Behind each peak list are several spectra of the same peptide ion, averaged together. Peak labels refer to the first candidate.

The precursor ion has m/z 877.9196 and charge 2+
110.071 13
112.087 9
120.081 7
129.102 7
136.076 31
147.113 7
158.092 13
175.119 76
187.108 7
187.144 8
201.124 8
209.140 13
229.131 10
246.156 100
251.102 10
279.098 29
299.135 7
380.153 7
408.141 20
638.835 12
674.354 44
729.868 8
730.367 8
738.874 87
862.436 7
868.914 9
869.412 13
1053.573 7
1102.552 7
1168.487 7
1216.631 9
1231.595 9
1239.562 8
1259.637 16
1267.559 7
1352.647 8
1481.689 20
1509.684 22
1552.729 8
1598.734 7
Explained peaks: imm R-17 (112.087), imm Y (136.076), y1-17 (158.092), y1 (175.119), y2-17 (229.131), y2 (246.156), a2 (251.102), b2 (279.098), internal PSN (299.135), y14-18^2 (729.868), y14-17^2 (730.367), y14^2 (738.874), prec-18^2 (868.914), prec-17^2 (869.412), y10-17 (1053.573), b11 (1168.487), a12 (1239.562), b12 (1267.559), a14 (1481.689), b14 (1509.684)
Peptide: YDEAPSNVAQAVIEAR with a sodium ion in place of a proton (+21.982 Da); the site is not settled
Estimated probability: 0.90
Taxon: Escherichia coli

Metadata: organism=Escherichia coli. Fragmentation: HCD.